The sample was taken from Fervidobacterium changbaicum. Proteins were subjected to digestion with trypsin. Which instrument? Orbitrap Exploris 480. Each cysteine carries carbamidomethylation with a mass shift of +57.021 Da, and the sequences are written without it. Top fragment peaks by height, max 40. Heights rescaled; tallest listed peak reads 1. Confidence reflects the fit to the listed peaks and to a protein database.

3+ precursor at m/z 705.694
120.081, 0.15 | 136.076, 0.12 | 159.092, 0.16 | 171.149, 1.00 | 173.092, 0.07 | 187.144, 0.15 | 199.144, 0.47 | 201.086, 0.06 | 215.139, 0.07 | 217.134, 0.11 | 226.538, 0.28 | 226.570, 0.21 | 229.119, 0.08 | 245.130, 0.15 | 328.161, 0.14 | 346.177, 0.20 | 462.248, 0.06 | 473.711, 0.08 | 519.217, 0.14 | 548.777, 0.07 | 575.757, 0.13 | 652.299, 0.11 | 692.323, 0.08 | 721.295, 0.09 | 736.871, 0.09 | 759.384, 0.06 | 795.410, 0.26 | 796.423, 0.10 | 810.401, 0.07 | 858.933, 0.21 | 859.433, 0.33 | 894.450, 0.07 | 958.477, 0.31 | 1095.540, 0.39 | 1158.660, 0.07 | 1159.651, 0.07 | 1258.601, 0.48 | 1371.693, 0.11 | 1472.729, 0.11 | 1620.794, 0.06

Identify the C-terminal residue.
Arginine (R)

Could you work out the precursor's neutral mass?
2114.060 Da, the result of (m/z minus 1.00728) times 3.

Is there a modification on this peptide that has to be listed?
No modifications to list.

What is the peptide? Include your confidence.
  VVEAPFTIYHYGYIWTR	high

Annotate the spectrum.
y3 +WTR = 462.25; y6 +GYI = 795.41; y7 +Y = 958.48; y8 +H = 1095.54; y9 +Y = 1258.60; y10 +I = 1371.69; y11 +T = 1472.73; y11(2+) = 736.87; y12(2+) +F = 810.40; y13(2+) +P = 858.93; y14(2+) +A = 894.45; b2 +VV = 199.14; a2 = 171.15; internal EA-28 = 173.09; internal TI-28 = 187.14; internal EA = 201.09; internal TI = 215.14; internal PF-28 = 217.13; internal VE = 229.12; internal PF = 245.13; internal PFT = 346.18; internal PFTIYH = 759.38; immonium F = 120.08; immonium Y = 136.08; immonium W = 159.09; y13(2+) 13C = 859.43